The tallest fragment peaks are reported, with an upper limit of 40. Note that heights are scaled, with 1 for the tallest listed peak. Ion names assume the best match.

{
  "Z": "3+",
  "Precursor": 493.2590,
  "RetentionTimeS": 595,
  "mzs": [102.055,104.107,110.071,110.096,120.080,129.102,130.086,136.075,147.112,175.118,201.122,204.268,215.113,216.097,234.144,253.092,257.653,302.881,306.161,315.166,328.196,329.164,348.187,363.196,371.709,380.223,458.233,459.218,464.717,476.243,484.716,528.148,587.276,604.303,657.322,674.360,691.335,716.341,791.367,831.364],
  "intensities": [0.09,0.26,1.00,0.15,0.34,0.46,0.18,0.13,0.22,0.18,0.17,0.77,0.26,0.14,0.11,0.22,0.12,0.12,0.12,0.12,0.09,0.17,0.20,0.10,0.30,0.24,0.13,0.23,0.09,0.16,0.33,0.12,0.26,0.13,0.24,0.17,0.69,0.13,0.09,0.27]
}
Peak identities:
* 147.112 = y1
* 234.144 = y2
* 348.187 = y3
* 476.243 = y4
* 604.303 = y5
* 691.335 = y6
* 129.102 = y1-H2O
* 130.086 = y1-NH3
* 458.233 = y4-H2O
* 459.218 = y4-NH3
* 587.276 = y5-NH3
* 657.322 = b5-NH3
* 329.164 = b5-NH3 2+
* 102.055 = imm. E
* 120.080 = imm. F
Best match: (+26.02)-KKEFDISQQNSK (55%) or another sequence or form (45%)

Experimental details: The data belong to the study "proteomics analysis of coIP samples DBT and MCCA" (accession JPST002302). Source species: Mus musculus. Sample details: genotype: wild type; treatment: anti-MCCA antibody pull-down. The proteins had been digested by trypsin. Acquisition: HCD on Q Exactive.